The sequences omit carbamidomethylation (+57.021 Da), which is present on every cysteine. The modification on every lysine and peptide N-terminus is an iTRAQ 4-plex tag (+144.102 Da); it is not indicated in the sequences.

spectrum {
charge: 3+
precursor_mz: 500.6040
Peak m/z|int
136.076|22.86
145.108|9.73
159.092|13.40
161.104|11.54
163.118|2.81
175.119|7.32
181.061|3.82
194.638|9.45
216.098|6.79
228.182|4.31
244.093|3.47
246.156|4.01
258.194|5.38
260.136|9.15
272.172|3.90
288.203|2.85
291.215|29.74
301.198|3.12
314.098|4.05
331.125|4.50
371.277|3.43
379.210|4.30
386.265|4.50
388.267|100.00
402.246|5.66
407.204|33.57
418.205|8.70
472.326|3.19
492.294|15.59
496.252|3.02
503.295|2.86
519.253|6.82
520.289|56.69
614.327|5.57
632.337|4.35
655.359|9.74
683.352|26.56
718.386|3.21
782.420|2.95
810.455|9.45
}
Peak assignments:
- y1+, 291.215
- y2+, 388.267
- y2++, 194.638
- y3+, 503.295
- y5+, 718.386
- b1+, 260.136
- b2+, 407.204
- b3+, 520.289
- b4+, 683.352
- b5+, 782.420
- y4-NH3+, 614.327
- a2+, 379.210
- a3+, 492.294
- a4+, 655.359
- internal SQ, 216.098
- internal QD, 244.093
- internal SQD, 331.125
- immonium Y, 136.076
- cleaved tag, 145.108
Candidates:
  DFIYVSQDPK - 0.99
Modifications: only the fixed ones
Intensity explained: 76%
Bond coverage: 8 of 9
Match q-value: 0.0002
From protein: Trifunctional enzyme subunit beta, mitochondrial (Hadhb, Q99JY0)
Location: 340-349
Protein's organism: Mus musculus
Measured neutral mass: 1498.790 Da
Order not fixed by the main ion series: S6-Q7

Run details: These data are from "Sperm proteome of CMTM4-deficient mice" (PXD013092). The material is from Mus musculus. Experimental condition: material: sperm; itraq mix: Cmtm4 knockout and wild type. The peptides result from digestion with trypsin. Measured on Q Exactive.